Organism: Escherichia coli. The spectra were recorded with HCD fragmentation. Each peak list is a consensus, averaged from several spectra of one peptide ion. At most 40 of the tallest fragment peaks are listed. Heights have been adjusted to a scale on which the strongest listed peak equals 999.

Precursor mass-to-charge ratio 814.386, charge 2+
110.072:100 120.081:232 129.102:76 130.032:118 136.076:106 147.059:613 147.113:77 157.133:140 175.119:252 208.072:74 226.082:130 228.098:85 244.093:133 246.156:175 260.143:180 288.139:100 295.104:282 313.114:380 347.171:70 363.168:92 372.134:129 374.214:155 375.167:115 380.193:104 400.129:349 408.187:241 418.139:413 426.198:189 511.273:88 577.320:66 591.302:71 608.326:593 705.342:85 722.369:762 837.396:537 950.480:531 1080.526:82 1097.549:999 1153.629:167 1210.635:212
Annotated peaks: y1 = 175.12, y2 = 246.16, y3 = 374.21, y4 = 511.27, y5 = 608.33, y6 = 722.37, y7 = 837.40, y8 = 950.48, y9 = 1097.55, y10 = 1210.64, b2 = 244.09, b3 = 418.14, y5-NH3 = 591.30, y6-NH3 = 705.34, y9-NH3 = 1080.53, b2-H2O = 226.08, b3-H2O = 400.13, internal C[Propionamide]I-CO = 260.14, internal C[Propionamide]I = 288.14, imm. H = 110.07, imm. F = 120.08
Proposed peptides:
  ENC[Propionamide]IFLDNPHQAR, 99%
Chemical formula: C69H106N22O22S
Theoretical neutral mass: 1626.7573 Da
Explained intensity: 66%
Bonds covered: 11 of 12
Protein's organism: Escherichia coli
Order taken from the database: E1-N2